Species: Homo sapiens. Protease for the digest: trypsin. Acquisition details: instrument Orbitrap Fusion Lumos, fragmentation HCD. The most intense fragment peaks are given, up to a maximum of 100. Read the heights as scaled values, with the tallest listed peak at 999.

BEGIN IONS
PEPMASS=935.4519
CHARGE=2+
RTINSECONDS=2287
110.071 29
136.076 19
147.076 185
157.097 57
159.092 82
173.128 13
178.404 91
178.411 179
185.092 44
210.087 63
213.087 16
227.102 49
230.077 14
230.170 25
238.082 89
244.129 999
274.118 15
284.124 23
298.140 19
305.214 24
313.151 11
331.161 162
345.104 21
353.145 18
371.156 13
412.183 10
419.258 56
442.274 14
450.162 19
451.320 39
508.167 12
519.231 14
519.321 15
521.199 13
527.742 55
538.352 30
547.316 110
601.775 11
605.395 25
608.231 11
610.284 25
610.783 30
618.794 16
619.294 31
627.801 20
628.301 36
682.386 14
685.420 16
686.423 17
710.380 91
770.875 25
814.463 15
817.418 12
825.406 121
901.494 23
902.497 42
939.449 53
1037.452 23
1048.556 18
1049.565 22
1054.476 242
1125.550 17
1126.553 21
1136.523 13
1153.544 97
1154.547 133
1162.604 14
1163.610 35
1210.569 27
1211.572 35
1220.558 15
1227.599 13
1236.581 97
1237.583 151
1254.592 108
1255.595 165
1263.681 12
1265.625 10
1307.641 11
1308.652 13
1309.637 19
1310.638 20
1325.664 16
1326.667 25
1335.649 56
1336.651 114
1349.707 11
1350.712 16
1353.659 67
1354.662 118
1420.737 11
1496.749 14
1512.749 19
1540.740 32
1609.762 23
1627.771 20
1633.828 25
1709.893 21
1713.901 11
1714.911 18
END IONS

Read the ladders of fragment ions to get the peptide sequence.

For precursor m/z 935.4519 and charge 2+: neutral mass 1868.889 Da.

y series (read from the C-terminus; start 19.018, water plus a proton):
y1 147.076: +128.058 = Q
y2 244.129: +97.053 = P
y3 331.161: +87.032 = S
Between the last y ion and the whole peptide (MH+): 1538.74 = an open gap

b series, read from the N-terminus, beginning at a proton (1.007):
b1 419.258: +418.251 = N with the terminal +304.21
b2 547.316: +128.058 = Q
b3 710.380: +163.064 = Y
b4 825.406: +115.026 = D
b5 939.449: +114.043 = N
b6 1054.476: +115.027 = D
b7 1153.544: +99.068 = V
b8 1254.592: +101.048 = T
b9 1353.659: +99.067 = V

The complement of y 331.161 lies 186.08 from b 1353.659: W

Sequence matched: (tmtpro)-NQYDNDVTVWSPQ (theoretical mass 1868.887 Da).

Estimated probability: 0.99
Matched peaks: Y immonium (136.076); y1 (147.076); internal-SP-CO (157.097); W immonium (159.092); internal-SP (185.092); y2-NH3 (227.102); internal-DN (230.077); y2 (244.129); internal-WS (274.118); whole tag (305.214); y3-H2O (313.151); y3 (331.161); internal-DND (345.104); b1 (419.258); internal-YDND (508.167); a2 (519.321); internal-QYDN (521.199); b2 (547.316); a3 (682.386); b3 (710.380); b4 (825.406); b5 (939.449); b6-NH3 (1037.452); b6 (1054.476); a7 (1125.550); a7 isotope (1126.553); b7-NH3 (1136.523); b7 (1153.544); b7 isotope (1154.547); b8-H2O (1236.581); b8 (1254.592); b8 isotope (1255.595); a9 (1325.664); a9 isotope (1326.667); b9-H2O (1335.649); b9 (1353.659)